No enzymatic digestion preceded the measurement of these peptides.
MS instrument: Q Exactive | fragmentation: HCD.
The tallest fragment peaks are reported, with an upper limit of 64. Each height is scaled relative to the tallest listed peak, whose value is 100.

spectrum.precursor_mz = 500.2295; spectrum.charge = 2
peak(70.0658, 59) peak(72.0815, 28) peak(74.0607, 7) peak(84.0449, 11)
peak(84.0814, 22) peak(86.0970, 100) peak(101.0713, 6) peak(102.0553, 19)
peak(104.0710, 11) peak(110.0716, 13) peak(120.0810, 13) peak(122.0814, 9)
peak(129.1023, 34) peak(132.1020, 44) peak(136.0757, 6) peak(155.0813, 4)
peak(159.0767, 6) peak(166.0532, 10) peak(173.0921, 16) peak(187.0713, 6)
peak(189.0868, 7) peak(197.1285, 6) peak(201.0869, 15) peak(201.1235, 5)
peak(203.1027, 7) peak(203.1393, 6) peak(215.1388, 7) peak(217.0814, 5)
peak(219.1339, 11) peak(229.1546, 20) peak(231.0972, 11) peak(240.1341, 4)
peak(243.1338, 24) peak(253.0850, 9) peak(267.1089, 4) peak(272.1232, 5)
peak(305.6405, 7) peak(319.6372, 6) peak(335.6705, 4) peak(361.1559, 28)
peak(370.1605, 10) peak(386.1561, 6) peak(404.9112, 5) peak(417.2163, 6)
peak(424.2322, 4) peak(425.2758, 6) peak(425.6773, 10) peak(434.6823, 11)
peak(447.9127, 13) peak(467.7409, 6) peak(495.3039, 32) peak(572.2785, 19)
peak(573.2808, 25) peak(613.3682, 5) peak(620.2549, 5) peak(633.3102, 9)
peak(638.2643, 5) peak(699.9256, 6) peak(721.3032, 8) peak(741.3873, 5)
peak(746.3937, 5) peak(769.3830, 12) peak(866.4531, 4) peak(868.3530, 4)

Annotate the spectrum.
132.10: y1 | 267.11: b2 | 638.26: b5 | 319.64: b5^2 | 370.16: b6^2 | 868.35: b7 | 434.68: b7^2 | 243.13: y2-H2O | 386.16: b3-H2O | 620.25: b5-H2O | 721.30: b6-H2O | 361.16: b6-H2O^2 | 425.68: b7-H2O^2 | 74.06: Imm-T | 84.04: Imm-E-H2O | 86.10: Imm-L/I | 102.06: Imm-E | 110.07: Imm-H | 120.08: Imm-F

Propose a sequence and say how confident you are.
HEHSFTEL
P(correct): 0.90
Other candidates: n/a

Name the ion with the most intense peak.
The peak at m/z 86.0970 belongs to Imm-L/I, i.e. the immonium ion of leucine or isoleucine.